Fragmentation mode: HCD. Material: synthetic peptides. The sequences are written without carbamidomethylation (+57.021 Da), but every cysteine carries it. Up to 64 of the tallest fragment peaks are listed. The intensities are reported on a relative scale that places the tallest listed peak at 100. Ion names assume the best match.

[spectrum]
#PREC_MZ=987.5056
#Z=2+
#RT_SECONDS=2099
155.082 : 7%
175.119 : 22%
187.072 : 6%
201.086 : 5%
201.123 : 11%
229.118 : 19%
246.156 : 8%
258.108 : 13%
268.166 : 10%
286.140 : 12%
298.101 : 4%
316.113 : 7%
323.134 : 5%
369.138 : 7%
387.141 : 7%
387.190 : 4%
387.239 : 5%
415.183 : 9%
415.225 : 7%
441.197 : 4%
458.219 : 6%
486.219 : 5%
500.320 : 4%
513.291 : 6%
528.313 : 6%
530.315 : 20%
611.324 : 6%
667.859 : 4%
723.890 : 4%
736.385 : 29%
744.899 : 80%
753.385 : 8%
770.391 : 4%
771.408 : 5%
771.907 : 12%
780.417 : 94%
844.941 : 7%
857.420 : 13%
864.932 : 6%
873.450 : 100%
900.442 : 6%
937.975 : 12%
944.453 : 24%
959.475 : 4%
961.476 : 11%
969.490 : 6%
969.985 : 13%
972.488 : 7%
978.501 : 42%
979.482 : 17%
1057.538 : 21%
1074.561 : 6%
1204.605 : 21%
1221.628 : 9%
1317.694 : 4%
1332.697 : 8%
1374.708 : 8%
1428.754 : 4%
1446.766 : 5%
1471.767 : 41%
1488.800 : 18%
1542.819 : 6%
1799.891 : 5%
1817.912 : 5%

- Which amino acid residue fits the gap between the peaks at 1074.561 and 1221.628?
  The interval measures 147.067 and matches phenylalanine (F), residue mass 147.068.

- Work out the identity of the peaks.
  175.12 (y1 +R) | 246.16 (y2 +A) | 530.32 (y4 +QR) | 961.48 (y8) | 1074.56 (y9 +L) | 1221.63 (y10 +F) | 611.32 (y10(2+)) | 667.86 (y11(2+) +L) | 1488.80 (y13 +PG) | 744.90 (y13(2+)) | 780.42 (y14(2+) +A) | 844.94 (y15(2+) +E) | 873.45 (y16(2+) +G) | 937.98 (y17(2+) +E) | 229.12 (b2 +VE) | 286.14 (b3 +G) | 415.18 (b4 +E) | 486.22 (b5 +A) | 753.39 (b8 +PGL) | 900.44 (b9 +F) | 864.93 (b16(2+)) | 1799.89 (b17 +A) | 513.29 (y4-NH3) | 770.39 (y6-NH3) | 857.42 (y7-NH3) | 944.45 (y8-NH3) | 1057.54 (y9-NH3) | 1204.61 (y10-NH3) | 1317.69 (y11-NH3) | 1374.71 (y12-NH3) | 1471.77 (y13-NH3) | 736.39 (y13-NH3(2+)) | 1542.82 (y14-NH3) | 771.41 (y14-H2O(2+)) | 771.91 (y14-NH3(2+)) | 201.12 (a2) | 387.19 (a4) | 978.50 (p-H2O(2+)) | 155.08 (int PG) | 187.07 (int EG) | 201.09 (int EA) | 258.11 (int QE) | 268.17 (int PGL) | 298.10 (int EGE-H2O) | 316.11 (int EGE)

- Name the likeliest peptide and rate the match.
  VEGEAPGLFLSSQEQRAR (high, 99%)

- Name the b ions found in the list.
  b2, b3, b4, b5, b8, b9, b16 and b17.

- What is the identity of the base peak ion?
  It is y16(2+) at m/z 873.450: the last 16 residues (GEAPGLFLSSQEQRAR), charge 2+.